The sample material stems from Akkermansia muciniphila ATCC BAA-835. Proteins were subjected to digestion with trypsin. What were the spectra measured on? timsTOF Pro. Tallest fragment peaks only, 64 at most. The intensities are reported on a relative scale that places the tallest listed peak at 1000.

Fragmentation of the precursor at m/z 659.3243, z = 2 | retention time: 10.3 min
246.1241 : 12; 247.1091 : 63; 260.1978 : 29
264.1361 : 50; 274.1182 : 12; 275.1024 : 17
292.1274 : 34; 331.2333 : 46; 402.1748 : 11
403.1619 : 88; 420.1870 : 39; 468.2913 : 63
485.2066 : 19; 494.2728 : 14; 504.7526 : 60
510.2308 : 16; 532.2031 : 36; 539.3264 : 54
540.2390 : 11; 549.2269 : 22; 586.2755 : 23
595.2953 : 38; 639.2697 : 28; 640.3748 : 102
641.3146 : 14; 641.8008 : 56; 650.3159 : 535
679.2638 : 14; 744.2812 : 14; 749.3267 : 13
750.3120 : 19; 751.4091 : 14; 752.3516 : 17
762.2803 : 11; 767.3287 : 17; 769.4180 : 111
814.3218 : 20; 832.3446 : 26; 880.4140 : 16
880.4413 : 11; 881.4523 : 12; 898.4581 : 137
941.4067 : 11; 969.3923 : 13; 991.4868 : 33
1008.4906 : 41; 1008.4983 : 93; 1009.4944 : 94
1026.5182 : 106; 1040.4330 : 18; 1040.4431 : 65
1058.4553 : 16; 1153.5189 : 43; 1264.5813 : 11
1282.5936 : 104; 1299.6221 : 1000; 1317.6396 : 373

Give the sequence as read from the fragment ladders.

Neutral precursor mass: 1316.634 Da, from m/z 659.3243 at charge 2+.

From a start of water plus a proton (19.018), the y ions read from the C-terminal end:
y2 260.1978: +241.1800 = a gap that may be K + L/I (this step gives no order)
y3 331.2333: +71.0355 = A
y4 468.2913: +137.0580 = H
y5 539.3264: +71.0351 = A
y6 640.3748: +101.0484 = T
y7 769.4180: +129.0432 = E
y8 898.4581: +129.0401 = E
y9 1026.5182: +128.0601 = Q
The gap from the last y ion to the whole peptide (MH+) is 291.12, which corresponds to a gap that may be Q + Y (this step gives no order)

Starting from a proton (1.007), the b series reads from the N-terminus:
b2 292.1274: +291.1201 = a gap that may be Q + Y (this step gives no order)
b3 420.1870: +128.0596 = Q
b4 549.2269: +129.0399 = E
b(n) 1058.4553: +509.2284 = an unread stretch
End of the b ladder to MH+ - H2O: 241.18 = a gap that may be K + L/I (this step gives no order)

What the steps support is [291.1201 Da]QEETAHA[241.1800 Da]; they leave the rest open.

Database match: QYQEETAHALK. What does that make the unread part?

291.1201 = QY (calculated 291.122)
241.1800 = LK (calculated 241.179)
Whole peptide: calculated 1316.636 Da, measured 1316.634.

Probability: 0.99
Identified fragments: 260.20 y2, 264.14 a2, 274.12 b2-H2O, 275.10 b2-NH3, 292.13 b2, 331.23 y3, 402.17 b3-H2O, 403.16 b3-NH3, 420.19 b3, 468.29 y4, 485.21 b8-H2O^2+, 504.75 y9-H2O^2+, 532.20 b4-NH3, 539.33 y5, 549.23 b4, 586.28 b10^2+, 595.30 y10^2+, 640.37 y6, 650.32 parent-H2O^2+, 751.41 y7-H2O, 769.42 y7, 832.34 b7-H2O, 880.44 y8-H2O, 898.46 y8, 969.39 b8-H2O, 1008.50 y9-H2O, 1009.49 y9-NH3, 1026.52 y9, 1040.44 b9-H2O, 1058.46 b9, 1153.52 b10-H2O, 1317.64 parent